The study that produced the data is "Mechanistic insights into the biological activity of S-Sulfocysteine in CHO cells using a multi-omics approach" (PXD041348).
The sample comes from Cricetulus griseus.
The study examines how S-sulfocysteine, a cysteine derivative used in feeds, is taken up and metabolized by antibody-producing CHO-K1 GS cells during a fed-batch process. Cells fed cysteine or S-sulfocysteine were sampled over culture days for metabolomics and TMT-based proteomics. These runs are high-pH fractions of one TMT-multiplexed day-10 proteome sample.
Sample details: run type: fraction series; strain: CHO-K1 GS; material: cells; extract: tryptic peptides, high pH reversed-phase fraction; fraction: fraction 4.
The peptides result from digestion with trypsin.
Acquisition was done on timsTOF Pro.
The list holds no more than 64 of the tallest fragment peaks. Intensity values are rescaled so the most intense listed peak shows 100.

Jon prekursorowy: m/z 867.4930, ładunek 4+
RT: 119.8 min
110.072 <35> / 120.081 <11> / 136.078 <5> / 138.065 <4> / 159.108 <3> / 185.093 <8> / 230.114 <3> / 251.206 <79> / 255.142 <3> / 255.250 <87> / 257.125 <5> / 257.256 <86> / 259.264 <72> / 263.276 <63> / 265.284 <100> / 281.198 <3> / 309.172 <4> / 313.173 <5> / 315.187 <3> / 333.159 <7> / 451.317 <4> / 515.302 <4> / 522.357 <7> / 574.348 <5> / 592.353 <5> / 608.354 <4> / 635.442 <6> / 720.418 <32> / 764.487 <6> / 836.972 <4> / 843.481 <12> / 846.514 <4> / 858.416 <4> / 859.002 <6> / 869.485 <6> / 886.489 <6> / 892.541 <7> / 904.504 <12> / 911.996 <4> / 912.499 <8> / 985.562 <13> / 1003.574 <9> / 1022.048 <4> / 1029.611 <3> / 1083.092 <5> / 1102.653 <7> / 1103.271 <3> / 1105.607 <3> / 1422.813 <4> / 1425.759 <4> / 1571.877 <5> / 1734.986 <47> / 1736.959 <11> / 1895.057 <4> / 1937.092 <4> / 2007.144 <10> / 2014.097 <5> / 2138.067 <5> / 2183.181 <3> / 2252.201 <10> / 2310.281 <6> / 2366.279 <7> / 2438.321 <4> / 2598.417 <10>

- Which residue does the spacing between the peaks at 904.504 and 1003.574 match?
  A residue mass of 99.068, that of valine (V), matches the observed gap of 99.070.

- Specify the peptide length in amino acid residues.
  Number of residues: 27.

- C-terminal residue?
  Residue: lysine (K).

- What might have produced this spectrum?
  [+304.2071]-SLSQPSVVLSGTAIHNFPAVQHQELAK[+304.2071]
Estimated confidence: 99%

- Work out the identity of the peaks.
  imm(H): 110.072
imm(F): 120.081
internal GTA: 230.114
y1: 451.317
y6 2+: 515.302
y2: 522.357
b3-H2O: 574.348
b3: 592.353
y3: 635.442
b4: 720.418
y4: 764.487
y12 2+: 843.481
b6-H2O: 886.489
y5: 892.541
b6: 904.504
y13 2+: 911.996
y13 2+ 13C: 912.499
b7-H2O: 985.562
b7: 1003.574
b17 2+: 1022.048
y6: 1029.611
y17 2+: 1083.092
b8: 1102.653
y11: 1571.877
y18: 2252.201
b20: 2310.281
b21: 2438.321

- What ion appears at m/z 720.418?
  m/z 720.418 represents b4, namely the first 4 residues (SLSQ), charge 1+.

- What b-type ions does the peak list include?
  b3, b4, b6, b7, b8, b17, b20 and b21.